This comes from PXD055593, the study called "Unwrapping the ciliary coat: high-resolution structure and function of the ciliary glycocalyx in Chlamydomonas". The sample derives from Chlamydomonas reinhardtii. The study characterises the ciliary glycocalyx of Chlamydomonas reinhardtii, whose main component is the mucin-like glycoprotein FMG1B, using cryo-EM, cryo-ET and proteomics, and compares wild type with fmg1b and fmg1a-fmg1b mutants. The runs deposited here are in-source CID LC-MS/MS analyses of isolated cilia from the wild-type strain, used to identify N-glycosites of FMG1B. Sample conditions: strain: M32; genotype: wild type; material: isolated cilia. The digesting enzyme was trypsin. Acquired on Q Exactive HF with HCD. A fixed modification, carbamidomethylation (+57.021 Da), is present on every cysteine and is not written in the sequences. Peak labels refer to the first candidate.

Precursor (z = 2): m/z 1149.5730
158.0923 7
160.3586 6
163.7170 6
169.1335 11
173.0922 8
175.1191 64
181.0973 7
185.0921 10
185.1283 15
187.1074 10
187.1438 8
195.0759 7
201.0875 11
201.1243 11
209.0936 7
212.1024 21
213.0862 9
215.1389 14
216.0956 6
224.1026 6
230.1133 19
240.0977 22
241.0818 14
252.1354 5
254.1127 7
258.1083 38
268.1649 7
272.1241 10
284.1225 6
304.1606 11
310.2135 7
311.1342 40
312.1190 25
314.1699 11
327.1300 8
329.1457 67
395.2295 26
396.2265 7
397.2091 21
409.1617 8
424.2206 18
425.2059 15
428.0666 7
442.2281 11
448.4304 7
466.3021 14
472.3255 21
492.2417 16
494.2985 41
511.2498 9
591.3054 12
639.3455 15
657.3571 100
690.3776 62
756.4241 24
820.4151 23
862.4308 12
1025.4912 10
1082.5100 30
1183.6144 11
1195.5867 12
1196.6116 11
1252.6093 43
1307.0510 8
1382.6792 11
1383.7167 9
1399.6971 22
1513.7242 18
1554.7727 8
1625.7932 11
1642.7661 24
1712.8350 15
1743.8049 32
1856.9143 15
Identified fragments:
mz,ion
175.12,y(1)
304.16,y(2)
492.24,y(4)
591.31,y(5)
690.38,y(6)
862.43,y(8)
1025.49,y(9)
1082.51,y(10)
1195.59,y(11)
1252.61,y(12)
1399.70,y(13)
1513.72,y(14)
1642.77,y(15)
1743.80,y(16)
1856.91,y(17)
258.11,b(2)
329.15,b(3)
442.23,b(4)
158.09,y(1)-NH3
240.10,b(2)-H2O
241.08,b(2)-NH3
311.13,b(3)-H2O
312.12,b(3)-NH3
424.22,b(4)-H2O
425.21,b(4)-NH3
230.11,a(2)
173.09,internal EA-CO
185.13,internal AL
187.14,internal LT-CO
201.09,internal EA
201.12,internal VT
215.14,internal LT
272.12,internal GDV
314.17,internal EAL
Candidates, best first: {"QEALLTENFGLGYGDVVTSER": 0.99}
Molecular formula: C100H156N26O36
Theoretical neutral mass: 2297.1176 Da
Precursor error: +6.0 ppm
Bond coverage: 17 of 20
Protein: Uncharacterized protein (CHLRE_09g392282v5, A0A2K3DE97)
Residues: 2378-2398
Organism: Chlamydomonas reinhardtii
Order not fixed by the main ion series: Q1-E2, G14-D15, T18-S19